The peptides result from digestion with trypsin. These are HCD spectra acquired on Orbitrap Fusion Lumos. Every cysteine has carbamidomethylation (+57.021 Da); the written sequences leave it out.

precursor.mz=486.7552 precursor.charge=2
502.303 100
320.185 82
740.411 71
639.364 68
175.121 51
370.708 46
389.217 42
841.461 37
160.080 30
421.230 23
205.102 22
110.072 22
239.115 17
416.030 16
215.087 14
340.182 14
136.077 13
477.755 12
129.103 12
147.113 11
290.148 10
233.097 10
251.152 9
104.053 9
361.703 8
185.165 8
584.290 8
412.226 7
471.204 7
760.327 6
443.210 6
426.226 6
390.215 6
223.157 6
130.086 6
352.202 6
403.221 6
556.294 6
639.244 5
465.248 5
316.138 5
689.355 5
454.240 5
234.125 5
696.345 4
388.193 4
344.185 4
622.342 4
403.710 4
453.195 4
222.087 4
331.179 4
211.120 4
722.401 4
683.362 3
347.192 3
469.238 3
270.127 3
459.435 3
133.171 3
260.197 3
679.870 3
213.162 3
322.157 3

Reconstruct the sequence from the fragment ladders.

Precursor m/z 486.7552 at 2+ works out to 971.496 Da neutral mass.

y fragments, read from the C-terminus, starting with one water and one proton (19.018):
y1 175.121: +156.103 = R
y2 290.148: +115.027 = D
y3 389.217: +99.069 = V
y4 502.303: +113.086 = L/I
y5 639.364: +137.061 = H
y6 740.411: +101.047 = T
y7 841.461: +101.050 = T
From the last y ion up to MH+: 131.04 = M

The b series is read from the N-terminus and starts from a proton (1.007):
b2 233.097: +232.090 = a gap, perhaps M + T
b4 471.204: +238.107 = a gap, perhaps H + T
b5 584.290: +113.086 = L/I
b6 683.362: +99.072 = V
The last b ion falls 271.13 short of MH+ minus water, which corresponds to a gap, perhaps D + R

Spectrum assigned to MTTHLVDR (calc. 971.486 Da). The masses do not tell L from I, so that choice is not read from the ladders.

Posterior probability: 99%
Ion assignments: 104.053 [imm. M], 110.072 [imm. H], 175.121 [y1], 185.165 [int(LV-CO)], 205.102 [a2], 211.120 [int(TH-CO)], 213.162 [int(LV)], 215.087 [b2-H2O], 223.157 [int(HL-CO)], 233.097 [b2], 239.115 [int(TH)], 251.152 [int(HL)], 290.148 [y2], 316.138 [b3-H2O], 320.185 [y5++], 352.202 [int(THL)], 361.703 [y6-H2O++], 370.708 [y6++], 389.217 [y3], 412.226 [y7-H2O++], 421.230 [y7++], 443.210 [a4], 453.195 [b4-H2O], 465.248 [int(HLVD)], 471.204 [b4], 477.755 [prec-H2O++], 502.303 [y4], 556.294 [a5], 584.290 [b5], 622.342 [y5-NH3], 639.364 [y5], 683.362 [b6], 722.401 [y6-H2O], 740.411 [y6], 841.461 [y7]